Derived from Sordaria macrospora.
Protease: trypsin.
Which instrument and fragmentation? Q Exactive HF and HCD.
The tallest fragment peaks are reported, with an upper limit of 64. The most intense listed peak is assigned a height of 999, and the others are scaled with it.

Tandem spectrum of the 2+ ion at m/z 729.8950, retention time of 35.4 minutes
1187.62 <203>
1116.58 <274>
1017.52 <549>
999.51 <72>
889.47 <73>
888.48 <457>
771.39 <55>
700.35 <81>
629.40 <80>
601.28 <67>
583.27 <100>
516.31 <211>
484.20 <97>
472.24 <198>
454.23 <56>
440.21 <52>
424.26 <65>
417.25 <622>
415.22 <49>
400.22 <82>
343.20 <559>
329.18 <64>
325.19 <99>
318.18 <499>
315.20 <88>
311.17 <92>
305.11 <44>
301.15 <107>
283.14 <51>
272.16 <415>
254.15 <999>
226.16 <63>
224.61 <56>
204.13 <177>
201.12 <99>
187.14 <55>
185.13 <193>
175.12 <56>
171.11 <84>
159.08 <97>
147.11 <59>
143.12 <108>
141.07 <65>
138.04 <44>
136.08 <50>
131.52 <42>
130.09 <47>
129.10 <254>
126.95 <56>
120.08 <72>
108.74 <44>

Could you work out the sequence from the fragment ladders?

Precursor record: m/z 729.8950 | charge 2+ | neutral mass 1457.775 Da.

With water plus a proton (19.018) as the starting point, the y ladder from the C-terminus reads:
y1 147.11: +128.09 = K
y2 204.13: +57.02 = G
y3 318.18: +114.05 = N
y4 417.25: +99.07 = V
y5 516.31: +99.06 = V
y6 629.40: +113.09 = L/I
y(n) 888.48: +259.08 = a gap that fits C(+57.02) + V, or M + Q (order open)
y(n) 1017.52: +129.04 = E
y(n) 1187.62: +170.10 = a gap that fits A + V, or G + L/I (order open)
Last y -> MH+ (whole peptide): 271.16 = a gap of unknown composition

b ladder (N-terminus first), start = proton (1.007):
b2 159.08: +158.07 = a gap that fits A + S, or G + T (order open)
b3 272.16: +113.08 = L/I
b4 343.20: +71.04 = A

The complement of y 1017.52 lies 99.07 from b 343.20: V

Putting the steps together: {158.07}LAVE{259.08}LVVNGK. This is not a full sequence. Mass does not tell L from I, so L stands for either.

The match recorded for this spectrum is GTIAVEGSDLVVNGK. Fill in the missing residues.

GT accounts for the 158.07 gap (calc. 158.069).
GSD accounts for the 259.08 gap (calc. 259.080).
Its calculated mass is 1457.773 Da, and the precursor gives 1457.775.

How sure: confident
Ions assigned:
129.10: y1-H2O
130.09: y1-NH3
141.07: b2-H2O
143.12: internal-AV-CO
147.11: y1
159.08: b2
171.11: internal-AV
185.13: internal-IA
204.13: y2
254.15: b3-H2O
272.16: b3
301.15: y3-NH3
315.20: a4
318.18: y3
325.19: b4-H2O
343.20: b4
400.22: y4-NH3
415.22: internal-SDLV
417.25: y4
424.26: b5-H2O
516.31: y5
629.40: y6
888.48: y9
999.51: y10-H2O
1017.52: y10
1187.62: y12